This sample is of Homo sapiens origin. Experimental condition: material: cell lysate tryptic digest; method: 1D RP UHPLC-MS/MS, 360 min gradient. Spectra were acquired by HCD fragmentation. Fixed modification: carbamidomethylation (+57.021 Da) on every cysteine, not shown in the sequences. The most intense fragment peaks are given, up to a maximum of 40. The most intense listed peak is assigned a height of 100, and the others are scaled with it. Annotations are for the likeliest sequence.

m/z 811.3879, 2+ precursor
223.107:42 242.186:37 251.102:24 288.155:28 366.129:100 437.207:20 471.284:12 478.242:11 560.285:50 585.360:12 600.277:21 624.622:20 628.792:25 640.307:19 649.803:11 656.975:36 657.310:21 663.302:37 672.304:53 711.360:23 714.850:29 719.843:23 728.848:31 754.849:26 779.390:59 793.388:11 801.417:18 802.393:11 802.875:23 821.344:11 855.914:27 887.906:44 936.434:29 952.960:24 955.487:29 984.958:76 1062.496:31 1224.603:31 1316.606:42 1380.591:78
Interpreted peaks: 560.285 = y5, 801.417 = y7 +LQ, 1380.591 = y12, 754.849 = y13^2+ +K, 242.186 = b2 +LK, 821.344 = b7, 1062.496 = b9 +LQ, 600.277 = b10^2+ +H, 628.792 = b11^2+ +G, 672.304 = b12^2+ +S, 728.848 = b13^2+ +L, 663.302 = b12-H2O^2+, 719.843 = b13-H2O^2+, 779.390 = parent-CH4SO^2+, 802.393 = parent-H2O^2+, 802.875 = parent-NH3^2+
ID: LKGEMM[Oxidation]DLQHGSLF
Estimated confidence: 55%
Could also be: LKGEM[Oxidation]MDLQHGSLF, 40%
Neutral mass: 1620.761 Da